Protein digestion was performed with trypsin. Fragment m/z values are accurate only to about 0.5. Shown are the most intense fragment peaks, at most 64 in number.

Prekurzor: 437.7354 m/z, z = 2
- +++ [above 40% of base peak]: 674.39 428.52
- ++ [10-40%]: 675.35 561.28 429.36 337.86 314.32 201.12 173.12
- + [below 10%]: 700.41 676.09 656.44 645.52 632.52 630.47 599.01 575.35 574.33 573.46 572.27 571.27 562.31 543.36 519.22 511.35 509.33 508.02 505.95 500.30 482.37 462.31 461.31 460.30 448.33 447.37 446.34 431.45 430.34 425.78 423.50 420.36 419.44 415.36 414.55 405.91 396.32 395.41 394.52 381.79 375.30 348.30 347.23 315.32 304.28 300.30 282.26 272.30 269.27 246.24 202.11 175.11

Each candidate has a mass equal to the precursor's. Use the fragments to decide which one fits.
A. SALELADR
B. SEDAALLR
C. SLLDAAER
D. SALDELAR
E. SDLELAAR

C.

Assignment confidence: 0.99
Marked peaks: 304.28 [y2+], 375.30 [y3+], 446.34 [y4+], 561.28 [y5+], 674.39 [y6+], 337.86 [y6++], 201.12 [b2+], 314.32 [b3+], 500.30 [b5+], 571.27 [b6+], 173.12 [a2+], 428.52 [p-H2O++], 447.37 [y4+ iso1], 562.31 [y5+ iso1], 572.27 [b6+ iso1], 675.35 [y6+ iso1]